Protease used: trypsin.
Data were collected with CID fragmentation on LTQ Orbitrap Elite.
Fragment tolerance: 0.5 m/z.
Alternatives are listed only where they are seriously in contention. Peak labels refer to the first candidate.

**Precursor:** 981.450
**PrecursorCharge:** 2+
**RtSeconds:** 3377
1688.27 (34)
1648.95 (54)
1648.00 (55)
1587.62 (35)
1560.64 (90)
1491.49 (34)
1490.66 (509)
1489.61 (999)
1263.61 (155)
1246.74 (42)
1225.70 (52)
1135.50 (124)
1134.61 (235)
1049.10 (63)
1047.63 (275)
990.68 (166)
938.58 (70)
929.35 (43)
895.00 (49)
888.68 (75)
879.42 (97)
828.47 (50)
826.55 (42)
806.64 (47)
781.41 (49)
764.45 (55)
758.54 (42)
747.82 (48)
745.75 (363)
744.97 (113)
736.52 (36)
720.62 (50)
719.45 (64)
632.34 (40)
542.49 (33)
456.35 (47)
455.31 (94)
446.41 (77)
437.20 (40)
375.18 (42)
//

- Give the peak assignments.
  {"375.18": "y3+", "446.41": "y4+", "455.31": "b6-H2O+", "542.49": "a7+", "719.45": "y7+", "736.52": "y15-H2O++", "745.75": "y15++", "806.64": "y8+", "828.47": "b9+", "879.42": "y19-H2O++", "888.68": "y19++", "990.68": "y10+", "1047.63": "y11+", "1134.61": "y12+", "1135.50": "y12+ isotope", "1225.70": "b14-H2O+", "1246.74": "y13-NH3+", "1263.61": "y13+", "1489.61": "y15+", "1490.66": "y15+ isotope", "1560.64": "y16+", "1587.62": "b18+", "1648.00": "y17+", "1648.95": "y17+ isotope"}

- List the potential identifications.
  1. GEGASAPEESGPSSSSVAVEK (99%)